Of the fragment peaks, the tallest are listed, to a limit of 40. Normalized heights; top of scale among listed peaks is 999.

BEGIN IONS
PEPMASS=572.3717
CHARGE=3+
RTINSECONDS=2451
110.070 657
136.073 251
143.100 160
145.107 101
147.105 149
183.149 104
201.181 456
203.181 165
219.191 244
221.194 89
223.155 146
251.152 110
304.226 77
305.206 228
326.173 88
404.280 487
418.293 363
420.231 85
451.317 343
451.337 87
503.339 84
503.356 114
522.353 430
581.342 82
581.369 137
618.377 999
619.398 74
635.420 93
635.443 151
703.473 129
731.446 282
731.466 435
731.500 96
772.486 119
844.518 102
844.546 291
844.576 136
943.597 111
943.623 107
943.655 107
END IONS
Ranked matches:
- (itraq8)-VVDLIVHIAK(itraq8), confident, 99%
Modified residues: an iTRAQ 8-plex tag on the N-terminus and an iTRAQ 8-plex tag on K10
Formula: C66[13C]14H139N19[15N]2O19
Theoretical neutral mass: 1714.0967 Da
Matched intensity: 52%
Precursor neutral mass: 1714.093 Da
Stretches of unproven order: none
Ions assigned:
imm. H: 110.07
internal-HI-CO: 223.16
internal-HI: 251.15
b1: 404.28
y1: 451.32
b2: 503.36
y2: 522.35
b3: 618.38
y3: 635.44
b4: 731.47
y4: 772.49
b5: 844.55
b6: 943.62

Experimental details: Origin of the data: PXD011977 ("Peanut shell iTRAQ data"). The sample derives from Arachis hypogaea. Recorded for this sample: run type: fraction series; material: shell; extract: high-pH reversed-phase peptide fraction; itraq channels: mixed treatment conditions. Digestion was done with trypsin. Mass spectrometer: TripleTOF 5600.